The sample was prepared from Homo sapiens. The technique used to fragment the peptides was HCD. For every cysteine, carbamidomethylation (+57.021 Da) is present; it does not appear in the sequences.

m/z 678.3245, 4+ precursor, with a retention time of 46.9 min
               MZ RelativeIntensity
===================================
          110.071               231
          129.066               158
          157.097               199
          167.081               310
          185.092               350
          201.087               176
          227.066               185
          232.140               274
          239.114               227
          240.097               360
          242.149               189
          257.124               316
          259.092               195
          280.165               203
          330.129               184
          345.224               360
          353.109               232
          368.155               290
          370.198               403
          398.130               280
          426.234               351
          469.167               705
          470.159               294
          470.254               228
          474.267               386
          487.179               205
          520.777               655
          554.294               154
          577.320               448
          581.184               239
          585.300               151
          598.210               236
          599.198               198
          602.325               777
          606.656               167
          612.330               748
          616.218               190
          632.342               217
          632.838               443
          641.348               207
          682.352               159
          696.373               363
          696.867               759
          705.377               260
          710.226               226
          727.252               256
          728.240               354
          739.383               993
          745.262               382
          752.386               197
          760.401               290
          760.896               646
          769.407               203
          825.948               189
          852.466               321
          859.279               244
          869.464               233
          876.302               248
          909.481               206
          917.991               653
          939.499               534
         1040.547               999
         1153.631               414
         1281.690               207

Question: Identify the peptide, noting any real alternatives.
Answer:
1. [Acetyl]-EDSNAGEMPSLQQQITSLHQELGR (firm)

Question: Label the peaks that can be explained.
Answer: 110.07 Imm-H, 129.07 int AG, 157.10 int PS-CO, 167.08 int PS-H2O, 185.09 int PS, 232.14 y2, 242.15 int LQ, 257.12 int QQ, 259.09 a2, 345.22 y3, 370.20 y6^2+, 426.23 int PSLQ, 470.25 y8^2+, 474.27 y4, 520.78 y9^2+, 554.29 int PSLQQ, 577.32 y10^2+, 585.30 y5-NH3, 598.21 b6-H2O, 599.20 b6-NH3, 602.33 y5, 612.33 y16^3+, 616.22 b6, 632.34 y11-H2O^2+, 632.84 y11-NH3^2+, 641.35 y11^2+, 682.35 int PSLQQQ, 696.37 y12-H2O^2+, 696.87 y12-NH3^2+, 705.38 y12^2+, 727.25 b7-H2O, 728.24 b7-NH3, 739.38 y6, 745.26 b7, 760.40 y13-H2O^2+, 760.90 y13-NH3^2+, 769.41 y13^2+, 825.95 y14^2+, 852.47 y7, 859.28 b8-NH3, 869.46 y15^2+, 876.30 b8, 909.48 y16-NH3^2+, 917.99 y16^2+, 939.50 y8, 1040.55 y9, 1153.63 y10, 1281.69 y11

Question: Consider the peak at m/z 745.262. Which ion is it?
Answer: Ion b7 is the peak at m/z 745.262: the first 7 residues (EDSNAGE), charge 1+.